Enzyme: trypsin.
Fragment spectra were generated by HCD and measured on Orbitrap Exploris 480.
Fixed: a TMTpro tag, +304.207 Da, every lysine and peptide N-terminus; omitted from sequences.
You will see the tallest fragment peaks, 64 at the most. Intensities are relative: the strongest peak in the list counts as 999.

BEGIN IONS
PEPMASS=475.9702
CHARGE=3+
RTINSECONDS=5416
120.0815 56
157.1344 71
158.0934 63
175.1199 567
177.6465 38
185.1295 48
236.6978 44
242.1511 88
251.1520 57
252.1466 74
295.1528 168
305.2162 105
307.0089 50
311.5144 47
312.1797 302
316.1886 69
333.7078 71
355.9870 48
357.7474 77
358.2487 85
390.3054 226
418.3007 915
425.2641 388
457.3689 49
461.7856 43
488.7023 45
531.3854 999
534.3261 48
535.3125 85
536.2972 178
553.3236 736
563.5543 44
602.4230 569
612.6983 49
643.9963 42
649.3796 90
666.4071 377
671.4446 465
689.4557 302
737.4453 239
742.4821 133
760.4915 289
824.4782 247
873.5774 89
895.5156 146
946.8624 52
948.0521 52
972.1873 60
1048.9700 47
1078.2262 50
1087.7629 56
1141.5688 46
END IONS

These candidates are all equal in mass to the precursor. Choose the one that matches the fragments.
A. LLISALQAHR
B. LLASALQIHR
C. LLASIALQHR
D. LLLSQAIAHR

B fits best.

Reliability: firm, 99%
Ions assigned: y1 at 175.1199, y2 at 312.1797, y3 at 425.2641, y4 at 553.3236, y5 at 666.4071, y5 2+ at 333.7078, y6 at 737.4453, y7 at 824.4782, y8 at 895.5156, b1 at 418.3007, b2 at 531.3854, b3 at 602.4230, b4 at 689.4557, b5 at 760.4915, b6 at 873.5774, y1-NH3 at 158.0934, y2-NH3 at 295.1528, y4-H2O at 535.3125, y4-NH3 at 536.2972, y5-NH3 at 649.3796, b4-H2O at 671.4446, b5-H2O at 742.4821, a1 at 390.3054, int. LA-CO at 157.1344, int. LA at 185.1295, int. LQ at 242.1511, int. IH at 251.1520, whole tag at 305.2162